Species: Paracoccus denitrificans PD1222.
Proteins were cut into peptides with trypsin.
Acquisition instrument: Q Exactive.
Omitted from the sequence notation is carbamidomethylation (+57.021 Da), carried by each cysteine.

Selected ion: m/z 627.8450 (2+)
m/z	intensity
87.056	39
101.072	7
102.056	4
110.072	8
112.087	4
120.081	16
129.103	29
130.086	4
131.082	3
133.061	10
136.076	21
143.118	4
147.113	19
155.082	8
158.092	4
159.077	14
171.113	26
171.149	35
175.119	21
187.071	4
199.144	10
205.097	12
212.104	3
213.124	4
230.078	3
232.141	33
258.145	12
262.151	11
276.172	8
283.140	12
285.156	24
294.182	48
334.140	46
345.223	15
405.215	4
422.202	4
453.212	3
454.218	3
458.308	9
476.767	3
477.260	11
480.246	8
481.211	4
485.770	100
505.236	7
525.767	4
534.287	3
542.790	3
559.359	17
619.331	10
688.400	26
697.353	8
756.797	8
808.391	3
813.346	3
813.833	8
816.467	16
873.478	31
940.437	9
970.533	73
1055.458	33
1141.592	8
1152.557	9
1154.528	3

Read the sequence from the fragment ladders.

The neutral mass is 1253.675 Da for the 2+ precursor at m/z 627.8450.

In the y series, reading runs from the C-terminus and begins at water plus a proton (19.018):
y1 175.119: +156.101 = R
y2 232.141: +57.022 = G
y3 345.223: +113.082 = L/I
y4 458.308: +113.085 = L/I
y5 559.359: +101.051 = T
y6 688.400: +129.041 = E
y8 873.478: +185.078 = a gap that may be A + N, or G + Q (this step gives no order)
y9 970.533: +97.055 = P
y11 1141.592: +171.059 = a gap that may be G + N (this step gives no order)
Final y -> MH+: 113.09 = L/I

b series from the N-terminal end, starting value H+ (1.007):
b2 171.113: +170.106 = a gap that may be A + V, or G + L/I (this step gives no order)
b3 285.156: +114.043 = N

b 171.113 plus y 1141.592 differs from the neutral mass plus two protons by 57.02 = G

Together the steps give LGNP[185.078 Da]ETLLGR, with each open stretch written as its mass. Any L could be I.

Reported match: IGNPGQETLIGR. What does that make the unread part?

GQ weighs 185.080, for the gap of 185.078.
Total: 1253.673 Da calculated, 1253.675 Da from the precursor.

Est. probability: 99%
Peaks accounted for:
87.056,N immonium
101.072,Q immonium
102.056,E immonium
112.087,R-17 immonium
143.118,a2
155.082,int. PG
158.092,y1-17
171.113,b2
175.119,y1
212.104,int. NP
232.141,y2
283.140,int. PGQ
285.156,b3
345.223,y3
422.202,b5-17
458.308,y4
476.767,y9-18^2
477.260,y9-17^2
485.770,y9^2
542.790,y10^2
559.359,y5
619.331,precursor-17^2
688.400,y6
873.478,y8
970.533,y9
1141.592,y11